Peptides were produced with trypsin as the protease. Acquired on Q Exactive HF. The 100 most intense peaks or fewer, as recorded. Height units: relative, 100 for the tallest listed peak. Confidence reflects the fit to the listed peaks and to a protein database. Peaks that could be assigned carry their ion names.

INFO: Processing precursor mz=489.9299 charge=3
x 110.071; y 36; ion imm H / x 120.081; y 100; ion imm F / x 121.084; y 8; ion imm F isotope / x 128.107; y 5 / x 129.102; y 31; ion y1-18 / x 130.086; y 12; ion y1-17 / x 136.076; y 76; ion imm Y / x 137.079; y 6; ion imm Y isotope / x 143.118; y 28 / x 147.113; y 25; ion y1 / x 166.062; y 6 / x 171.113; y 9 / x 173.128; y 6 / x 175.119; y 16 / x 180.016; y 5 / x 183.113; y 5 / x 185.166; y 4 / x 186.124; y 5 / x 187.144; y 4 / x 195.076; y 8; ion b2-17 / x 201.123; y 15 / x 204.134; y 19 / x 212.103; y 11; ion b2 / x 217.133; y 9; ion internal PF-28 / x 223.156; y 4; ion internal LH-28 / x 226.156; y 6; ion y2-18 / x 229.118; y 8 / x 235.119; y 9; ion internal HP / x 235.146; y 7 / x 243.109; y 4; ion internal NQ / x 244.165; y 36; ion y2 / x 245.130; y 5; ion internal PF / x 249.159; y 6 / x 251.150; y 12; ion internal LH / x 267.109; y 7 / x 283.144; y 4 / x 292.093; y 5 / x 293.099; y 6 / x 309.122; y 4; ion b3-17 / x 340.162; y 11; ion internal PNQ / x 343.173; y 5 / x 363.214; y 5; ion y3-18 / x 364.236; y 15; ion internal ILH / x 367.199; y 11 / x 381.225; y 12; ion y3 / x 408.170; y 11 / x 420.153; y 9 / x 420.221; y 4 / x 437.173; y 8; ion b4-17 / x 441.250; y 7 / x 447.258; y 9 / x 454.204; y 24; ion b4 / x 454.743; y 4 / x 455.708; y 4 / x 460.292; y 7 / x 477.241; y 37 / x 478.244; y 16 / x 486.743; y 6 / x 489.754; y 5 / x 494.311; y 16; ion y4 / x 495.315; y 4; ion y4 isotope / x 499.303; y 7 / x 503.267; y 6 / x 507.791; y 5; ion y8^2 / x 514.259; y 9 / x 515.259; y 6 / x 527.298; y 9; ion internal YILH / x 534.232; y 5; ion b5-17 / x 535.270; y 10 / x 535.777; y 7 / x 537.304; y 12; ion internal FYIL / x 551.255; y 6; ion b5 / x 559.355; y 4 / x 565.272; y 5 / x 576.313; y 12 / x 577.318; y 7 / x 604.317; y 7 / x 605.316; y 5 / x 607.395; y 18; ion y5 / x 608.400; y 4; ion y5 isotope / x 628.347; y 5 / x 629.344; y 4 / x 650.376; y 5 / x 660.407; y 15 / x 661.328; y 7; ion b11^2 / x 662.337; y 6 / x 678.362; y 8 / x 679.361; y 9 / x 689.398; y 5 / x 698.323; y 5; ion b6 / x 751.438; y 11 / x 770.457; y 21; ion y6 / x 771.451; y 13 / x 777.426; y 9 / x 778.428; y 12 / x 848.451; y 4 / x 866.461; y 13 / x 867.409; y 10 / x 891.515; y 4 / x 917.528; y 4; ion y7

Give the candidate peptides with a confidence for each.
NPNQPFYILHPK
Est. probability: 99%

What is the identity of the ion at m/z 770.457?
The peak at m/z 770.457 comes from y6, that is, the last 6 residues (YILHPK), charge 1+.

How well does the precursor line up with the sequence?
m/z calculated: 489.9296. Resulting error: +0.6 ppm.